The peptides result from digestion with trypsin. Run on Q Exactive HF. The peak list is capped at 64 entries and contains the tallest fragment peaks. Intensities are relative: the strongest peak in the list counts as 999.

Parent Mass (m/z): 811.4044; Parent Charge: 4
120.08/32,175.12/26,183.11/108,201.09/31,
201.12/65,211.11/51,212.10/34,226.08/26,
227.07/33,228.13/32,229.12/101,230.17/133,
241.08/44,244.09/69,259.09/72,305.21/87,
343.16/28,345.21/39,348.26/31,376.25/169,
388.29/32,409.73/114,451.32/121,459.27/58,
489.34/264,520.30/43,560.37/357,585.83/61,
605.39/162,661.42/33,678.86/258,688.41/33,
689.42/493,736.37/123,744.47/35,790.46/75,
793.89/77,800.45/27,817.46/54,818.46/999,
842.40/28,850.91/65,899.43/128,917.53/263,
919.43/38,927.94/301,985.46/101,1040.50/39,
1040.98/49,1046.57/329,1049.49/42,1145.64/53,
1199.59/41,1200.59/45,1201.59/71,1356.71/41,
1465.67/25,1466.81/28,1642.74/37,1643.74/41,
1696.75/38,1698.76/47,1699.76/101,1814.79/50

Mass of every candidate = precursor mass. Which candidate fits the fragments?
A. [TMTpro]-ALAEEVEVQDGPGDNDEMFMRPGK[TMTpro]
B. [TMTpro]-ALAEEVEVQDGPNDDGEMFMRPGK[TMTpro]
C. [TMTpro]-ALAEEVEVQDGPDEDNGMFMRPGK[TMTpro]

B ([TMTpro]-ALAEEVEVQDGPNDDGEMFMRPGK[TMTpro]).

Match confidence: confident
Peak assignments:
mz,ion
818.46,b5
689.42,b4
560.37,b3
1046.57,b7
927.94,y14(2+)
489.34,b2
917.53,b6
678.86,y9(2+)
376.25,b1
605.39,y3
899.43,y13(2+)
736.37,y10(2+)
451.32,y1
985.46,y15(2+)
229.12,internal-EV
305.21,tag ion
793.89,y11(2+)
790.46,a5
259.09,internal-EE
244.09,internal-QD
201.12,internal-EV-CO
850.91,y12(2+)
585.83,y7(2+)
1145.64,b8
211.11,internal-EV-H2O
1040.98,y16-NH3(2+)
241.08,internal-EE-H2O
520.30,y6(2+)
1049.49,y16(2+)
1356.71,y9
919.43,y14-NH3(2+)
744.47,y4-NH3
212.10,internal-PN
661.42,a4
228.13,internal-VQ
120.08,immonium F
201.09,internal-AE
348.26,a1
343.16,internal-VQD
842.40,y12-NH3(2+)
800.45,b5-H2O